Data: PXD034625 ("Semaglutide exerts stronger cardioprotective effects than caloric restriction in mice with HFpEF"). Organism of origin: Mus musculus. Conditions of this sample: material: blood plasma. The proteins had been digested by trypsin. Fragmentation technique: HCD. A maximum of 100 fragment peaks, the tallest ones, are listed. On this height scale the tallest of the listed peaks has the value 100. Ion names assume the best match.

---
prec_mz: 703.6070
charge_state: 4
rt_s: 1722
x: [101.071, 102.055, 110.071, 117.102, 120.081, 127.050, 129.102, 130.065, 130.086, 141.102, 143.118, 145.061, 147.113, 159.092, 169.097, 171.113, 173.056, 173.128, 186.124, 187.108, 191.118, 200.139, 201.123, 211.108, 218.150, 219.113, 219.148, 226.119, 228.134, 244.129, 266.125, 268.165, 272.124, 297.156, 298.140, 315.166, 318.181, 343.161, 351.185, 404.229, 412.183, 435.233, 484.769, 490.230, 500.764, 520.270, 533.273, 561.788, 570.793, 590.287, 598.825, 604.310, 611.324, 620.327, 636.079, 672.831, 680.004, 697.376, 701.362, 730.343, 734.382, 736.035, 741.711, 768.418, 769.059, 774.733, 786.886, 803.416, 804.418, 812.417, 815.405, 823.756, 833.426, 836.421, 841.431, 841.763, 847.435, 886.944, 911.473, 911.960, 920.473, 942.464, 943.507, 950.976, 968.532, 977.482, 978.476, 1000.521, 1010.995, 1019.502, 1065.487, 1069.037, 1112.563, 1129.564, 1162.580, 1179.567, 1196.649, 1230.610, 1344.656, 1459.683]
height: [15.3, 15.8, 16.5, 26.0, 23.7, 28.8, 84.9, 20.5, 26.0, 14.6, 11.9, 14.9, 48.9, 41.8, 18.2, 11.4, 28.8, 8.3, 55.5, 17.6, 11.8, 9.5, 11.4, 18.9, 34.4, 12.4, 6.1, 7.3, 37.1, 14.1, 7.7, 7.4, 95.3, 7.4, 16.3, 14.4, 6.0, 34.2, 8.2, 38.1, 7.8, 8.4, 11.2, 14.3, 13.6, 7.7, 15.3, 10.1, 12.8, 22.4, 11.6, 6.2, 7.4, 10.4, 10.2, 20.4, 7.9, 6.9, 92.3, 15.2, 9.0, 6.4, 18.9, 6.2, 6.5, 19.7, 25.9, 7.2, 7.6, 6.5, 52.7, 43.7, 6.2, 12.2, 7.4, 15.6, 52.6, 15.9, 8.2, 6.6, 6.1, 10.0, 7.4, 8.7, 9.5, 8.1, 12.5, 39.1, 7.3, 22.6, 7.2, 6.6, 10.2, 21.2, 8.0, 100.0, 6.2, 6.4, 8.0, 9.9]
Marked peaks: Q immonium = 101.071; E immonium = 102.055; H immonium = 110.071; F immonium = 120.081; y1-H2O = 129.102; y1-NH3 = 130.086; int PA-CO = 141.102; int VA-CO = 143.118; a2 = 145.061; y1 = 147.113; W immonium = 159.092; int PA = 169.097; int VA = 171.113; b2 = 173.056; int GK = 186.124; int AF-CO = 191.118; y2-H2O = 200.139; y2-NH3 = 201.123; y2 = 218.150; int AF = 219.113; a3 = 244.129; int HQ = 266.125; b3 = 272.124; int PAE = 298.140; a4 = 315.166; int VAF = 318.181; b4 = 343.161; y6²⁺ = 351.185; y3 = 404.229; int NPAE = 412.183; b5 = 490.230; y9²⁺ = 500.764; b9²⁺ = 520.270; y4 = 533.273; b10-H2O²⁺ = 561.788; b10²⁺ = 570.793; y5 = 604.310; b11-H2O²⁺ = 611.324; b11²⁺ = 620.327; y12²⁺ = 672.831; y18³⁺ = 680.004; y6 = 701.362; y13²⁺ = 730.343; b13²⁺ = 734.382; y19³⁺ = 741.711; y20³⁺ = 774.733; y14²⁺ = 786.886; y7 = 815.405; y21³⁺ = 823.756; y15²⁺ = 836.421; y22³⁺ = 847.435; y16²⁺ = 886.944; b8 = 911.473; y17-NH3²⁺ = 942.464; y8 = 943.507; y17²⁺ = 950.976; y9 = 1000.521; y18-NH3²⁺ = 1010.995; y18²⁺ = 1019.502; y10 = 1129.564; y11 = 1230.610; y12 = 1344.656; y13 = 1459.683
What it could be:
1) GDVAFVK[Carbamidomethyl]HQTVLDNTEGKNPAEWAK (0.70)
2) GDVAFVKH[Carbamidomethyl]QTVLDNTEGKNPAEWAK (0.20)
Positional isomers that this scan does not fully resolve.